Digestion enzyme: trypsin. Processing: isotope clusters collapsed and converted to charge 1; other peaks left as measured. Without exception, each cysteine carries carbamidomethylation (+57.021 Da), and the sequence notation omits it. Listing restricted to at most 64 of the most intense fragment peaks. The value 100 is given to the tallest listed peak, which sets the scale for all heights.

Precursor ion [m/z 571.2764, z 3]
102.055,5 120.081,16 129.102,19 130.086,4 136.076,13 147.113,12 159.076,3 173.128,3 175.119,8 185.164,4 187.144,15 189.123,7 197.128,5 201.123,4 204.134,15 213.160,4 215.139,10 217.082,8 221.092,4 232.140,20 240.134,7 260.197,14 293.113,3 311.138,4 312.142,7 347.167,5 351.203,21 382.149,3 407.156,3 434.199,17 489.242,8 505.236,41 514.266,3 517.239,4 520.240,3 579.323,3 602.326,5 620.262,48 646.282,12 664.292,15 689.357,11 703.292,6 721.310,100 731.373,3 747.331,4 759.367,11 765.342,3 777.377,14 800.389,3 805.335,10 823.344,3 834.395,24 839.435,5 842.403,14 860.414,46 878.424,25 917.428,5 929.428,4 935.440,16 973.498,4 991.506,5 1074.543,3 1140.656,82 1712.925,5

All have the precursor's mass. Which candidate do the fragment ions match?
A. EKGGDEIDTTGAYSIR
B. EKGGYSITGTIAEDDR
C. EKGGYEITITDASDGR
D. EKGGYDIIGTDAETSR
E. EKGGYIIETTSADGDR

Answer: C
Matches among the b and y ions: 1 for A, 1 for B, 13 for C, 1 for D and 5 for E.

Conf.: 0.99
Identified fragments: 721.310 [y(7)], 620.262 [y(6)], 860.414 [b(8)-H2O], 505.236 [y(5)], 878.424 [b(8)], 834.395 [y(8)], 232.140 [y(2)], 434.199 [y(4)], 935.440 [y(9)], 664.292 [b(6)], 187.144 [internal IT-CO], 777.377 [b(7)], 136.076 [Imm-Y], 646.282 [b(6)-H2O], 759.367 [b(7)-H2O], 215.139 [internal IT], 175.119 [y(1)], 217.082 [internal TD], 240.134 [b(2)-H2O], 102.055 [a(1)], 991.506 [b(9)], 347.167 [y(3)], 197.128 [internal IT-H2O], 917.428 [y(9)-H2O], 973.498 [b(9)-H2O], 517.239 [b(5)-H2O], 221.092 [internal GY], 407.156 [internal GGYE], 159.076 [internal AS], 293.113 [internal YE], 1074.543 [b(10)-H2O]